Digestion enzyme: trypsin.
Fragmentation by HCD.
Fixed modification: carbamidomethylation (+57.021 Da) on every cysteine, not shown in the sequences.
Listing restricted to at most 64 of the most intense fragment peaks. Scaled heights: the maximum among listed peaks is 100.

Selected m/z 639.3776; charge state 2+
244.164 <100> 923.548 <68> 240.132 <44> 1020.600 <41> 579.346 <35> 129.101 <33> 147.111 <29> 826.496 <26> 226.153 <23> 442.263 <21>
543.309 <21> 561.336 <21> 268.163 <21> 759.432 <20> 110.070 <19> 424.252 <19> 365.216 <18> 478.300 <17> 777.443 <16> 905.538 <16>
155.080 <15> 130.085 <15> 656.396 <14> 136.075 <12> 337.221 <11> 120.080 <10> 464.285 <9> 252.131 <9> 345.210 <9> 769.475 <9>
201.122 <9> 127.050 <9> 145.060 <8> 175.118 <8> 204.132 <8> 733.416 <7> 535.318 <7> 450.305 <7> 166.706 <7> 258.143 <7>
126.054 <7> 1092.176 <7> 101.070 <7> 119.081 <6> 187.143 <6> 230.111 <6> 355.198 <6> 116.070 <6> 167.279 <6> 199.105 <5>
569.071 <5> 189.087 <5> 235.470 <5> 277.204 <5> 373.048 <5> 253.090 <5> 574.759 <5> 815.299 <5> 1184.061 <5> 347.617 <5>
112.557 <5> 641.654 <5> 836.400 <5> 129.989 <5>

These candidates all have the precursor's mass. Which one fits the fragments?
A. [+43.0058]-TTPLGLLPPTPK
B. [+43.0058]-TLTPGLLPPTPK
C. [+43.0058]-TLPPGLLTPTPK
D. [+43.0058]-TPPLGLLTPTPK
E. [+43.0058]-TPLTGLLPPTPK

Answer: C

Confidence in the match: almost certain, 99%
Peak assignments:
y1 147.111
y2 244.164
y3 345.210
y4 442.263
y5 543.309
y6 656.396
y7 769.475
y8 826.496
y9 923.548
y10 1020.600
b1 145.060
b2 258.143
b3 355.198
y1-H2O 129.101
y1-NH3 130.085
y2-H2O 226.153
y4-H2O 424.252
y9-H2O 905.538
b2-H2O 240.132
internal PG 155.080
internal TP 199.105
internal PPG 252.131
internal PGL 268.163
internal LPPG 365.216
internal PPGLL 478.300
internal PPGLLT 579.346